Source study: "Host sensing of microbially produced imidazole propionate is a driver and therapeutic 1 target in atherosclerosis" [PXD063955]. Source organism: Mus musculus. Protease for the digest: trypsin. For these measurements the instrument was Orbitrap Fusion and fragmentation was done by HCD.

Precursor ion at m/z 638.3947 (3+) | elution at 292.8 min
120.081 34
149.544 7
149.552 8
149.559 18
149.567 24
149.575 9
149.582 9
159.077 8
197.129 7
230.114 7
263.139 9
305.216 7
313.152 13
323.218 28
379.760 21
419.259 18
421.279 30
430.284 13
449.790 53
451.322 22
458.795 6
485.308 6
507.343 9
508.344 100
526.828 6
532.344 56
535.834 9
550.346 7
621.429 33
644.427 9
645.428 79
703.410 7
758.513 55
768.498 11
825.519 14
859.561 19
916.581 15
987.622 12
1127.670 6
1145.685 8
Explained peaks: y1 +K[TMTpro] = 451.322, y2 +G = 508.344, y3 +L = 621.429, y4 +F = 768.498, y5 +G = 825.519, b1 +[TMTpro]-N = 419.259, b2 +I = 532.344, b3 +L = 645.428, b4 +L = 758.513, b5 +T = 859.561, b6 +G = 916.581, b7 +A = 987.622, b9 +TG = 1145.685, b9-H2O = 1127.670, internal-TG = 159.077, internal-TGA = 230.114, F immonium = 120.081, cleaved tag = 305.216
Top hit: [TMTpro]-NILLTGATGFLGK[TMTpro]
Assignment confidence: firm, 99%
Modifications: a TMTpro tag on the N-terminus and a TMTpro tag on K13 | Formula: C76[13C]14H151N17[15N]4O23 | Calculated mass: 1912.1643 Da | Precursor mass error: -1.0 ppm | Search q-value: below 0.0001 | Species: Mus musculus